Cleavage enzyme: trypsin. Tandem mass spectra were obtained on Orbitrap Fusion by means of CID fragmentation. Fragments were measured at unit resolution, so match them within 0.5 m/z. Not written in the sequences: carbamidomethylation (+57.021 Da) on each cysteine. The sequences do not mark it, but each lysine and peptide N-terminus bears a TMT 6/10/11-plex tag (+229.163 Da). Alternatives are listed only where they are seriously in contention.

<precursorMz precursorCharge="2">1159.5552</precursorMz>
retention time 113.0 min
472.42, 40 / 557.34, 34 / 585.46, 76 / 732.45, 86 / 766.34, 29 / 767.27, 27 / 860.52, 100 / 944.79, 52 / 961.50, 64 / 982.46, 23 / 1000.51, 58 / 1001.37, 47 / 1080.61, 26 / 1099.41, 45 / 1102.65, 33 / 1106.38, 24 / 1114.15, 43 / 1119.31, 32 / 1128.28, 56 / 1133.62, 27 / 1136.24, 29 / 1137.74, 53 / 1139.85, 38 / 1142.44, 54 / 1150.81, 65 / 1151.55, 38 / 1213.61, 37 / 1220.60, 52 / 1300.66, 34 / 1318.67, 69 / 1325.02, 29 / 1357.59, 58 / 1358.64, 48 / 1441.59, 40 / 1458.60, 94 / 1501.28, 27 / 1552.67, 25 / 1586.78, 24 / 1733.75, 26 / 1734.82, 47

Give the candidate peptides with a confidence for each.
QNLFQTGSNVSFSCGGETR - secure

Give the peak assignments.
472.42 is b2; 557.34 is a3; 585.46 is b3; 732.45 is b4; 766.34 is y7; 860.52 is b5; 961.50 is b6; 982.46 is y9-H2O; 1000.51 is y9; 1001.37 is y9 isotope; 1099.41 is y10; 1150.81 is parent-H2O++; 1213.61 is y11; 1300.66 is y12; 1318.67 is b10; 1357.59 is y13; 1358.64 is y13 isotope; 1458.60 is y14; 1552.67 is b12; 1586.78 is y15; 1733.75 is y16

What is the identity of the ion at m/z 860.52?
m/z 860.52 is b5: the first 5 residues (QNLFQ), charge 1+.

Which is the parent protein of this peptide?
Oxysterol-binding protein-related protein 3 (OSBPL3, Q9H4L5), residues 190 to 208.